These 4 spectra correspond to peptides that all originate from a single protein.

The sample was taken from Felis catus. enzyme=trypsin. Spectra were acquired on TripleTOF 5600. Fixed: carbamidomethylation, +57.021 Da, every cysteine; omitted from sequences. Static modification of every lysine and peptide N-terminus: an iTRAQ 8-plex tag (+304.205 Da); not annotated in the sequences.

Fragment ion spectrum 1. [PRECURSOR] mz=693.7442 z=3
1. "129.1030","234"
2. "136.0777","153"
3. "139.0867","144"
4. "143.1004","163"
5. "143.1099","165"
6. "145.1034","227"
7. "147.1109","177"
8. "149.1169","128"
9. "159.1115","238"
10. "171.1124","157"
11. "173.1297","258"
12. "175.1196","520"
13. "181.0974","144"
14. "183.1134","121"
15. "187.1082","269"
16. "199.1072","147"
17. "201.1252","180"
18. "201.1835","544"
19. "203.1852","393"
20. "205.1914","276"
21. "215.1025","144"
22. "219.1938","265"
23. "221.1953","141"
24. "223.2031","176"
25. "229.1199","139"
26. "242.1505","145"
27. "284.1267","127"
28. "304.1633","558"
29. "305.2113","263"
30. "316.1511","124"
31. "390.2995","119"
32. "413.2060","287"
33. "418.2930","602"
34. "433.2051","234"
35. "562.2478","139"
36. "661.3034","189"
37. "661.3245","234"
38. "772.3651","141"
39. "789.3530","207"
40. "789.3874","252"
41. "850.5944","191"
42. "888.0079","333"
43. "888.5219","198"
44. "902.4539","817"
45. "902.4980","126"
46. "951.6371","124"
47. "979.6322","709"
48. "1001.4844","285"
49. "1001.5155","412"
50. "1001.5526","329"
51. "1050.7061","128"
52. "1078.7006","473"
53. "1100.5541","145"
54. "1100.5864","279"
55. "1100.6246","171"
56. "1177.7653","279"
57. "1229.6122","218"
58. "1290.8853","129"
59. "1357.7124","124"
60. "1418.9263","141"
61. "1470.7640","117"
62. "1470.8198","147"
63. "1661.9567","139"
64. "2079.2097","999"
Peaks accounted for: 175.1196 [y1], 304.1633 [y2], 433.2051 [y3], 562.2478 [y4], 661.3245 [y5], 789.3874 [y6], 902.4539 [y7], 1001.5155 [y8], 1100.5864 [y9], 1661.9567 [y11], 418.2930 [b1], 850.5944 [b2], 979.6322 [b3], 1078.7006 [b4], 1177.7653 [b5], 1290.8853 [b6], 1418.9263 [b7], 390.2995 [a1], 951.6371 [a3], 305.2113 [tag ion]
Assignment: LKEVVLQVEEER
Reliability: 99%

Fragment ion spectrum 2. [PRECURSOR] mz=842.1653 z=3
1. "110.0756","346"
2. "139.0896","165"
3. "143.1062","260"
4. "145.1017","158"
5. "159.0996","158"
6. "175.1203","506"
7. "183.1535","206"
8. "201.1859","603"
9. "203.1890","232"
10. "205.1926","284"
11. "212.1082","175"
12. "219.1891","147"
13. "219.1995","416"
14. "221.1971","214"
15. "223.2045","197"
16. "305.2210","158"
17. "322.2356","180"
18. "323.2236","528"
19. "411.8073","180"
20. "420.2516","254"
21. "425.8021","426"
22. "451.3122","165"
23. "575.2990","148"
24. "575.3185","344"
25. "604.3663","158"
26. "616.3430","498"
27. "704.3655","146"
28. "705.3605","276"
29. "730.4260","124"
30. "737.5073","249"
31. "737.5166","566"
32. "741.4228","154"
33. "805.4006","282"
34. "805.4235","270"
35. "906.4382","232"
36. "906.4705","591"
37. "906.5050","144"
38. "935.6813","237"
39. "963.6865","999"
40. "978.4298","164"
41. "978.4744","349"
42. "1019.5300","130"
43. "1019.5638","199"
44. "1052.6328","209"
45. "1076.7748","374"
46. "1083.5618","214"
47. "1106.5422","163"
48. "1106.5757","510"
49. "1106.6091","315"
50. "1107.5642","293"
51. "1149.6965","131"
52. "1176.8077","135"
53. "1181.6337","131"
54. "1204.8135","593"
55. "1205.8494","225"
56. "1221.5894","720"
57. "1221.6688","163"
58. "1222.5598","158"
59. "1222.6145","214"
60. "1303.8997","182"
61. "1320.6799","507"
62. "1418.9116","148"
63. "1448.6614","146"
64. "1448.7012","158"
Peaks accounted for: 175.1203 [y1], 575.3185 [y5], 704.3655 [y6], 805.4006 [y7], 906.4382 [y8], 1019.5300 [y9], 1106.5757 [y10], 1221.5894 [y11], 1320.6799 [y12], 1448.7012 [y13], 737.5166 [b1], 425.8021 [b2++], 963.6865 [b3], 1076.7748 [b4], 1204.8135 [b5], 1303.8997 [b6], 1418.9116 [b7], 935.6813 [a3]
Assignment: KLLLQVDSLTTELSAER
Reliability: 99%

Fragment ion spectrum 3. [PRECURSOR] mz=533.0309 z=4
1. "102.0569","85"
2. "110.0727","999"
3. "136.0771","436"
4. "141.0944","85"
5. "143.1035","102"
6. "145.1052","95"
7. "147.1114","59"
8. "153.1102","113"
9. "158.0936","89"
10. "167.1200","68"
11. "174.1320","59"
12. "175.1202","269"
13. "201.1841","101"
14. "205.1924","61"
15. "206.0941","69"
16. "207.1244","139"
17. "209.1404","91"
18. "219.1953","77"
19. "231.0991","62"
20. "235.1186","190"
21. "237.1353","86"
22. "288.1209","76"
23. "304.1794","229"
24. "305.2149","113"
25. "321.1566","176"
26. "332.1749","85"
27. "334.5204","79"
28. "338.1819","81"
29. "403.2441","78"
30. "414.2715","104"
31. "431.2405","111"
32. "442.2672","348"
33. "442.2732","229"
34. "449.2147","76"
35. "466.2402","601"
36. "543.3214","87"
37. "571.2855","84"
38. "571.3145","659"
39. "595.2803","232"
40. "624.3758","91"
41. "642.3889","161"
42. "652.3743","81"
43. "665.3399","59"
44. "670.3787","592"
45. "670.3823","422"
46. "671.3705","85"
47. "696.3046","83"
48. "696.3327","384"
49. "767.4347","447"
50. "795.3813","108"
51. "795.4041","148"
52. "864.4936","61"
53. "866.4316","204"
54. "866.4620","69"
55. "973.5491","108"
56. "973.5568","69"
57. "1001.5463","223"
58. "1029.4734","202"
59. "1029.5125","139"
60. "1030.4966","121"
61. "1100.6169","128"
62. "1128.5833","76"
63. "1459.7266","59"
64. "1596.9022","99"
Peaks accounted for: 175.1202 [y1], 338.1819 [y2], 466.2402 [y4], 595.2803 [y5], 696.3327 [y6], 795.4041 [y7], 866.4316 [y8], 1029.5125 [y9], 1128.5833 [y10], 1459.7266 [y13], 442.2732 [b1], 571.3145 [b2], 670.3823 [b3], 767.4347 [b4], 864.4936 [b5], 1001.5463 [b6], 334.5204 [b6+++], 1100.6169 [b7], 158.0936 [y1-NH3], 321.1566 [y2-NH3], 449.2147 [y4-NH3], 652.3743 [b3-H2O], 414.2715 [a1], 543.3214 [a2], 642.3889 [a3], 973.5491 [a6], 207.1244 [int. PH-CO], 209.1404 [int. HV-CO], 231.0991 [int. TE], 235.1186 [int. PH], 237.1353 [int. HV], 288.1209 [int. TEG], 431.2405 [int. VPPH], 665.3399 [int. PPHVYA], 110.0727 [immonium H], 136.0771 [immonium Y], 305.2149 [tag ion]
Assignment: HEVPPHVYAVTEGAYR
Reliability: 99%

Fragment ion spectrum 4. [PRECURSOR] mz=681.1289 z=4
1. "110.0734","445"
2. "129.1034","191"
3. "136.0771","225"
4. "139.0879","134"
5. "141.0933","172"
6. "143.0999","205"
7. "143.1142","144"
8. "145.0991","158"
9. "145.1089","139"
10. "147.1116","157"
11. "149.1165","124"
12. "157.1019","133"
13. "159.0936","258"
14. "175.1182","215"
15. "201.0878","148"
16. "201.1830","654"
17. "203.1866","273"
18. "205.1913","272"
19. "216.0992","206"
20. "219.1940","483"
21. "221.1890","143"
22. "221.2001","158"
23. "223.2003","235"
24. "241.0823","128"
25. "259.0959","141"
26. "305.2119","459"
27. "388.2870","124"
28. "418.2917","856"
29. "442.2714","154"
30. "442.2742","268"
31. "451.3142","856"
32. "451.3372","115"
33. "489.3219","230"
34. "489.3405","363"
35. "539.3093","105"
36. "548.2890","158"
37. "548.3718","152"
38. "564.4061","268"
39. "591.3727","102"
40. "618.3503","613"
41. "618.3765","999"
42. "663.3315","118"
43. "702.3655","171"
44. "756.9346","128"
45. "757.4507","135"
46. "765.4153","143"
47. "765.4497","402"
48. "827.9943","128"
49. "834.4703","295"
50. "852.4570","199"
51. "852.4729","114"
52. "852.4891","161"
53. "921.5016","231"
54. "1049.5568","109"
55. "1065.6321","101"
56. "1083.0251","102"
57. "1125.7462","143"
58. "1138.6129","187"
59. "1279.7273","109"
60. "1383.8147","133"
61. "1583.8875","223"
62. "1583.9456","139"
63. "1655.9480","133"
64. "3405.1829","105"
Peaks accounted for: 451.3142 [y1], 564.4061 [y2], 1125.7462 [y4], 1383.8147 [y6], 756.9346 [y7++], 1583.8875 [y8], 418.2917 [b1], 489.3405 [b2], 618.3765 [b3], 765.4497 [b4], 852.4729 [b5], 1138.6129 [b8], 834.4703 [b5-H2O], 921.5016 [b6-H2O], 1049.5568 [b7-H2O], 305.2119 [tag ion]
Assignment: LAEFSSQAAEEEEKIK
Reliability: 99%

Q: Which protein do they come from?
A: Myosin heavy chain 14 (MYH14, A0ABI8A7B1).